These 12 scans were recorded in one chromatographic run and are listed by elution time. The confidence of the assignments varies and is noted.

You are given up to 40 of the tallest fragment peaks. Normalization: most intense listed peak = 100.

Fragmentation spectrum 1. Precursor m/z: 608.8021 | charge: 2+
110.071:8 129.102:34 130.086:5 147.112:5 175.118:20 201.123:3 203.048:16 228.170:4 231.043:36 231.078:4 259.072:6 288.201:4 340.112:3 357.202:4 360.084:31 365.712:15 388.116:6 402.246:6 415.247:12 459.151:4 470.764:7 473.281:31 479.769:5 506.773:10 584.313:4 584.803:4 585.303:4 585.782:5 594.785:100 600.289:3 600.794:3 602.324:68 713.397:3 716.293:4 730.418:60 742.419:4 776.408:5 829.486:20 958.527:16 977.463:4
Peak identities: y1 = 175.118, VK internal = 228.170, a2 = 231.078, b2 = 259.072, y2 = 288.201, y6-NH3^2 = 357.202, y6^2 = 365.712, b3 = 388.116, y3 = 402.246, y7^2 = 415.247, y8-H2O^2 = 470.764, y4 = 473.281, y8^2 = 479.769, y5-H2O = 584.313, y5-NH3 = 585.303, parent-NH3^2 = 600.289, parent-NH3^2 M+1 = 600.794, y5 = 602.324, y6-NH3 = 713.397, y6 = 730.418, y7 = 829.486, y8 = 958.527
ID: M(+15.99)E(-18.01)EVKEANIR (prob. 90%)

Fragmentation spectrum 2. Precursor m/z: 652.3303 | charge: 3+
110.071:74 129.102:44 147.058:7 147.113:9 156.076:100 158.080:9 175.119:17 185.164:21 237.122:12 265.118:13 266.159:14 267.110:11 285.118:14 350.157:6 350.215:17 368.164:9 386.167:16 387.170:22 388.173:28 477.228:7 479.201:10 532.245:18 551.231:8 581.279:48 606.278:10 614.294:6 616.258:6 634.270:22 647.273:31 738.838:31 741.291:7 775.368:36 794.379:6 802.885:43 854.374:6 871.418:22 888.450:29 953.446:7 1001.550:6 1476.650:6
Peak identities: H immonium = 110.071, y1 = 175.119, a2 = 185.164, HK internal = 266.159, b3 = 350.215, b8^2 = 477.228, y4 = 532.245, y14^3 = 581.279, y5 = 647.273, y12^2 = 738.838, y6 = 775.368, y13-NH3^2 = 794.379, y13^2 = 802.885, y14^2 = 871.418, y7 = 888.450, b8 = 953.446
ID: IVHKGDEC[+71.0371]ILKDNNER as its M+1 isotope (prob. 90%)

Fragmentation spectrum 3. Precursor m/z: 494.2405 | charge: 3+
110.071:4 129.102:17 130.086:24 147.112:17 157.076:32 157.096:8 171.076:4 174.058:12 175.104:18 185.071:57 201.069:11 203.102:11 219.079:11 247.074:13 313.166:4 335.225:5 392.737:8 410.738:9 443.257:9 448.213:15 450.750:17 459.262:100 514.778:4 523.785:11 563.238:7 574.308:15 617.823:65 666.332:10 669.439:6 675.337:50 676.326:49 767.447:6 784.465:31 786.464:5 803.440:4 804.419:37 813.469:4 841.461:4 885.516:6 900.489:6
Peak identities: a2 = 219.079, b2 = 247.074, y6^2 = 410.738, y7-NH3^2 = 450.750, y7^2 = 459.262, y8-H2O^2 = 514.778, y8^2 = 523.785, y9^2 = 574.308, y10^2 = 617.823, y11-H2O^2 = 666.332, y11^2 = 675.337, y6-NH3 = 803.440, y7-NH3 = 900.489
ID: MDSTEPPYSQK(+42.05)R (prob. 80%)

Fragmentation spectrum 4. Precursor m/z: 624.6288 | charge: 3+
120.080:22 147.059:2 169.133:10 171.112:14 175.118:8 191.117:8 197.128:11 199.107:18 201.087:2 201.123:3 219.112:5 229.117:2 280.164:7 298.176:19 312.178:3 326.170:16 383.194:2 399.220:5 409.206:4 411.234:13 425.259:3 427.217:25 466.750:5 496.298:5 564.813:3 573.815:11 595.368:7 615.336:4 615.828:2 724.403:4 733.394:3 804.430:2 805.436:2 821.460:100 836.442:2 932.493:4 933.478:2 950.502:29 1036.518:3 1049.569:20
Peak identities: F immonium = 120.080, a2 = 191.117, b2 = 219.112, y7 = 836.442, y9 = 1036.518
ID: FAEAEC[+71.0371]LAESHQHLSK as its M+1 isotope (prob. 45%)

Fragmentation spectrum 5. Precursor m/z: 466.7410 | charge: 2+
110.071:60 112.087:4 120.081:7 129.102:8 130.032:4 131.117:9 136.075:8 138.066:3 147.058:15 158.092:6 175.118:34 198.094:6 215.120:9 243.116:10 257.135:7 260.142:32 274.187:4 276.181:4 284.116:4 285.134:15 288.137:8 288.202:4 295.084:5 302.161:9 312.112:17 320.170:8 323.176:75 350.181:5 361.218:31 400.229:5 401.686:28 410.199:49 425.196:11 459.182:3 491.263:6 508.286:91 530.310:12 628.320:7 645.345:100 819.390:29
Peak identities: H immonium = 110.071, R-NH3 immonium = 112.087, F immonium = 120.081, y1-NH3 = 158.092, y1 = 175.118, a2 = 260.142, y2 = 274.187, C[+71.0371]H-CO internal = 284.116, HF internal = 285.134, b2 = 288.137, C[+71.0371]H internal = 312.112, y5^2 = 323.176, y3 = 361.218, y6-NH3^2 = 401.686, y6^2 = 410.199, b3 = 425.196, C[+71.0371]HF internal = 459.182, y4-NH3 = 491.263, y4 = 508.286, y5-NH3 = 628.320, y5 = 645.345, y6 = 819.390
ID: LC[+71.0371]HFSVR (prob. 90%)

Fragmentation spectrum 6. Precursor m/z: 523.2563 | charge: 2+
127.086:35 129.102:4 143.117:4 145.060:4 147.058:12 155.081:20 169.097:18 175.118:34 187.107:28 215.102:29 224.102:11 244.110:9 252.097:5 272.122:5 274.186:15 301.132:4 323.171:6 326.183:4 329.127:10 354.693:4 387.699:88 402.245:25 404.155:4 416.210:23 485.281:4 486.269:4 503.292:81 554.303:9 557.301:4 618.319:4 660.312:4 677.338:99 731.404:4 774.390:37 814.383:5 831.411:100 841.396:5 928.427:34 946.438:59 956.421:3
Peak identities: GP-CO internal = 127.086, GP internal = 155.081, y1 = 175.118, a2 = 187.107, b2 = 215.102, b3 = 272.122, y2 = 274.186, GPC[+71.0371] internal = 329.127, y6^2 = 387.699, y3 = 402.245, C[+71.0371]TQ internal = 404.155, y7^2 = 416.210, y4-H2O = 485.281, y4-NH3 = 486.269, y4 = 503.292, y5-NH3 = 660.312, y5 = 677.338, y6 = 774.390, y7-NH3 = 814.383, y7 = 831.411, y8-H2O = 928.427, y8 = 946.438
ID: VDGPC[+71.0371]TQVR (prob. 90%)

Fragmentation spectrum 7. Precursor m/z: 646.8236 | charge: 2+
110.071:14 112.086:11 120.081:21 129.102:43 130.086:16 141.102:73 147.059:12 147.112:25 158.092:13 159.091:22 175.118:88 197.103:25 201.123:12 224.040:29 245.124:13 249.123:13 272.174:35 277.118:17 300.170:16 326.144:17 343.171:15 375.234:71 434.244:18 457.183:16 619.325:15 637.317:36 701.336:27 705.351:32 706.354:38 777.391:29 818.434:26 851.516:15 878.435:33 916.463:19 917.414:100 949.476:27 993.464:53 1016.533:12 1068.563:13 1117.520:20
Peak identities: R-NH3 immonium = 112.086, F immonium = 120.081, y1-NH3 = 158.092, W immonium = 159.091, y1 = 175.118, a2 = 249.123, y2 = 272.174, b2 = 277.118, parent-H2O^2 = 637.317, y5 = 701.336, b6 = 777.391, y7 = 916.463, b9 = 1117.520
ID: FEVSKWENPR as its M+1 isotope (prob. 99%)

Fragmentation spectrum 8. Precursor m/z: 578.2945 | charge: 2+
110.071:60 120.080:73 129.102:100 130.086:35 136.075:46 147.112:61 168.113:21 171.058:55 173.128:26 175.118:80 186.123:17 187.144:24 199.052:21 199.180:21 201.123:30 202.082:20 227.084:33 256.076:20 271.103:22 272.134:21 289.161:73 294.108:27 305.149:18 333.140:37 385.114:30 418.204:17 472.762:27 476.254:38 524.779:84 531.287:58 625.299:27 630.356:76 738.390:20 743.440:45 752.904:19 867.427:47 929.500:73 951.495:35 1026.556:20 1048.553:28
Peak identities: no assignments
ID: no peptide assigned

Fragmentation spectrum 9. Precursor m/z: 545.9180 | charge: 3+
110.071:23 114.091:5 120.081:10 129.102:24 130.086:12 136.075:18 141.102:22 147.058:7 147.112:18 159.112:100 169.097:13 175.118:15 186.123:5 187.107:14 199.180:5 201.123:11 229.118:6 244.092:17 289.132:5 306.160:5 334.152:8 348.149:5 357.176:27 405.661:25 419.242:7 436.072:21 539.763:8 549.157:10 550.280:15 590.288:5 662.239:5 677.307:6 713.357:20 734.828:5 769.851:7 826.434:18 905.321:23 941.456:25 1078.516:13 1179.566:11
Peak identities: H immonium = 110.071, Y immonium = 136.075, a2 = 141.102, b2 = 169.097, y1 = 175.118, DL-CO internal = 201.123, DL internal = 229.118, y2-NH3 = 289.132, y2 = 306.160, b6^2 = 348.149, y5^2 = 357.176, b7^2 = 405.661, y3 = 419.242, y8^2 = 539.763, y4 = 550.280, y9^2 = 590.288, y10^2 = 677.307, y5 = 713.357, y12^2 = 769.851, y6 = 826.434, y7 = 941.456, y8 = 1078.516, y9 = 1179.566
ID: PANC[+71.0371]THDLYMIMR (prob. 90%)

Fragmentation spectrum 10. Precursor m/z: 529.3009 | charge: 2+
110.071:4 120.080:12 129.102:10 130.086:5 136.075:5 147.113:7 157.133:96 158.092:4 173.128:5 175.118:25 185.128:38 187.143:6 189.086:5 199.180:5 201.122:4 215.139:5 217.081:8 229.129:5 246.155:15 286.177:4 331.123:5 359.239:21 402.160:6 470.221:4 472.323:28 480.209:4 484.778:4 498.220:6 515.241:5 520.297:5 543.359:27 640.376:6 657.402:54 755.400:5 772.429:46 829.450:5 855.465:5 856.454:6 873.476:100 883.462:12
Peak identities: a2 = 157.133, y1-NH3 = 158.092, y1 = 175.118, b2 = 185.128, LT-CO internal = 187.143, TD-CO internal = 189.086, LT internal = 215.139, TD internal = 217.081, y2-NH3 = 229.129, y2 = 246.155, b3 = 286.177, TDN internal = 331.123, y3 = 359.239, TDNA internal = 402.160, y4 = 472.323, y9-H2O^2 = 484.778, b5-NH3 = 498.220, b5 = 515.241, parent-H2O^2 = 520.297, y5 = 543.359, y6-NH3 = 640.376, y6 = 657.402, y7-NH3 = 755.400, y7 = 772.429, y8-H2O = 855.465, y8-NH3 = 856.454, y8 = 873.476
ID: ALTDNALIAR (prob. 99%)

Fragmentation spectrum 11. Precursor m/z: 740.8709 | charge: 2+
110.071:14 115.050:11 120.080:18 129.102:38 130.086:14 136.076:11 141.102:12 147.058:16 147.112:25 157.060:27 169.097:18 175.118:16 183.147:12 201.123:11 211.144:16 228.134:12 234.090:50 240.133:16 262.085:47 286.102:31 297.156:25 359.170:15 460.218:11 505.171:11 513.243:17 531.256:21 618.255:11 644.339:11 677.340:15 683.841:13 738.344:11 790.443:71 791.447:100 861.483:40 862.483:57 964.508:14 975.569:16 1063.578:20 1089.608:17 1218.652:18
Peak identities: F immonium = 120.080, y1-H2O = 129.102, y1-NH3 = 130.086, y1 = 147.112, a2 = 234.090, b2 = 262.085, PFN internal = 359.170, PFNT internal = 460.218, b4 = 505.171, PFNTA internal = 531.256, b5 = 618.255, PFNTAL internal = 644.339, y7 = 790.443, y7 M+1 = 791.447, y8 = 861.483, y8 M+1 = 862.483
ID: SC[+71.0371]ENLAPFNTALK as its M+2 isotope (prob. 85%)

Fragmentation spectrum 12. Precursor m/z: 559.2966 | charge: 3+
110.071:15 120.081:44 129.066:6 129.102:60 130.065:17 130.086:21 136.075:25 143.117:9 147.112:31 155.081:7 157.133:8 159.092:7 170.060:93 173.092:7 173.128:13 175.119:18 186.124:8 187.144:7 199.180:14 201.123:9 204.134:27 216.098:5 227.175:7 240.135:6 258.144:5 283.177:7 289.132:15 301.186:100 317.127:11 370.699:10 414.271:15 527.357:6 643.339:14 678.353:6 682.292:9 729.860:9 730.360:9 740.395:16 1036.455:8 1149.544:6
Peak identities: F immonium = 120.081, y1-H2O = 129.102, y1-NH3 = 130.086, Y immonium = 136.075, y1 = 147.112, PG internal = 155.081, W immonium = 159.092, y2-H2O = 186.124, II-CO internal = 199.180, y2 = 204.134, II internal = 227.175, Q(-17.03)K internal = 240.135, y3-H2O = 283.177, y3 = 301.186, y4 = 414.271, y5 = 527.357, b8 = 1036.455, b9 = 1149.544
ID: WFQQ(-17.03)KYDGIILPGK (prob. 20%) / WFQ(-17.03)QKYDGIILPGK (prob. 20%)
Too few site-determining ions to place the modification firmly.

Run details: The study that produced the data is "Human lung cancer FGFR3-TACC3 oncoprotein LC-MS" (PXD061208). The sample originates from Homo sapiens. The study looks for interaction partners that may mediate oncogenesis driven by the FGFR3-TACC3 fusion in lung cancer. FLAG immunoprecipitates from A549 cells expressing FGFR3 or one of two FGFR3-TACC3 fusion variants (FTS, FTL) were analysed by label-free quantitative proteomics. Proteolysis: trypsin. Recorded with HCD fragmentation (instrument: Orbitrap Exploris 480).